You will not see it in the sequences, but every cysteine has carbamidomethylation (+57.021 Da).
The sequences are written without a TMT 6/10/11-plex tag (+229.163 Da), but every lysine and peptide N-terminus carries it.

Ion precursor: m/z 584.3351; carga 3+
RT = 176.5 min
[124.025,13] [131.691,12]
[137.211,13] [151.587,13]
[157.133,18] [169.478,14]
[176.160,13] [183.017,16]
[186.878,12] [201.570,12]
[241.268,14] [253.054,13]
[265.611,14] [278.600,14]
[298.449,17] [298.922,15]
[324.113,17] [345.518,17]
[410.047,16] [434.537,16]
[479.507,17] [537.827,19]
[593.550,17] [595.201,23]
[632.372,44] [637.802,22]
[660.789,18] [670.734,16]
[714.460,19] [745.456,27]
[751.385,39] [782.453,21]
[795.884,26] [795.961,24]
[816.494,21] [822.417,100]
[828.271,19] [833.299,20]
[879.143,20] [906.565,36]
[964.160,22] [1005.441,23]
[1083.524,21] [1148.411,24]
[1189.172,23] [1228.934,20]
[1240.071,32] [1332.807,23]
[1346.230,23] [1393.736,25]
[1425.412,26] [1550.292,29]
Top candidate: QYTEALALGSSLLR
Match confidence: 90%
Modified residues: only the fixed ones
Formula: C75[13C]4H132N19[15N]O24
Calculated mass: 1749.9828 Da
Intensity explained: 21%
Backbone bonds with an ion: 5 of 13
Protein: 26S proteasome regulatory subunit N6 (MGAL_10B067305, A0A8B6CCJ8)
Location: 138-151
Measured neutral mass: 1749.983 Da
Stretches of unproven order: Q1-E4, G9-R14
Peaks accounted for:
| m/z | ion |
|---|---|
| 632.372 | y(6) |
| 745.456 | y(7) |
| 751.385 | b(4) |
| 816.494 | y(8) |
| 822.417 | b(5) |

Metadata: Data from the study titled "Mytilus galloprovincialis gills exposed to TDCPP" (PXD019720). Species sampled: Mytilus galloprovincialis. Sample conditions: run type: fraction series; material: gills; mixed conditions: control, solvent control (acetone) and TDCPP 10 µg/L at 7 and 28 days; extract: high pH reversed-phase peptide fraction; fraction: fraction 6. The proteins underwent trypsin digestion. Instrument for these spectra: LTQ Orbitrap Elite.